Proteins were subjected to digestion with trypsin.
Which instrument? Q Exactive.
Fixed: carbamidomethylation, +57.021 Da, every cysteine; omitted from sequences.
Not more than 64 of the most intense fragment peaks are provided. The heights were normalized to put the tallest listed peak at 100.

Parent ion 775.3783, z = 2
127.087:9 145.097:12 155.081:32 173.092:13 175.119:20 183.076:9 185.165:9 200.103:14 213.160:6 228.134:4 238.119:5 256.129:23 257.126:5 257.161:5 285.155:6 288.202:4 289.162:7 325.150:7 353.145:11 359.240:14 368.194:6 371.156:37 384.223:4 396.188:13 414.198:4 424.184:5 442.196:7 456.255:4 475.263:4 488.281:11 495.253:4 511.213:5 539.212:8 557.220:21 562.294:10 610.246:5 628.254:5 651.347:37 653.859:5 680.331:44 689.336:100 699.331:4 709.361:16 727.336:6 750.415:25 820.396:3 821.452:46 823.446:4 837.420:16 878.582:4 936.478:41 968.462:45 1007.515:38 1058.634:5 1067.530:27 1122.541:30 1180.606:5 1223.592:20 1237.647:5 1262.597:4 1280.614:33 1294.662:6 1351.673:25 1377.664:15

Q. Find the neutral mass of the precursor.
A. Result 1548.742 Da; calc: (m/z − 1.00728) × 2.

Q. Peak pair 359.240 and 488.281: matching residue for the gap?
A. Observed difference: 129.041. Matching residue: glutamate (E). Residue mass: 129.043.

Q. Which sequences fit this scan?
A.
1) ATPGTDADAVYEALR [0.99]

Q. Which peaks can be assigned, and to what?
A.
- y1+, 175.119
- y2+, 288.202
- y3+, 359.240
- y4+, 488.281
- y5+, 651.347
- y6+, 750.415
- y7+, 821.452
- y8+, 936.478
- y9+, 1007.515
- y10+, 1122.541
- y11+, 1223.592
- y12+, 1280.614
- y13+, 1377.664
- y13++, 689.336
- b2+, 173.092
- y9-H2O++, 495.253
- y12-H2O+, 1262.597
- y13-H2O++, 680.331
- b2-H2O+, 155.081
- a2+, 145.097
- internal TPG-H2O, 238.119
- internal TPG, 256.129
- internal PGTD, 371.156
- internal PGTDA, 442.196
- internal PGTDAD, 557.220

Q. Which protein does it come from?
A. N-acetyl-gamma-glutamyl-phosphate reductase (argC, Q0RFA6), residues 240 to 254.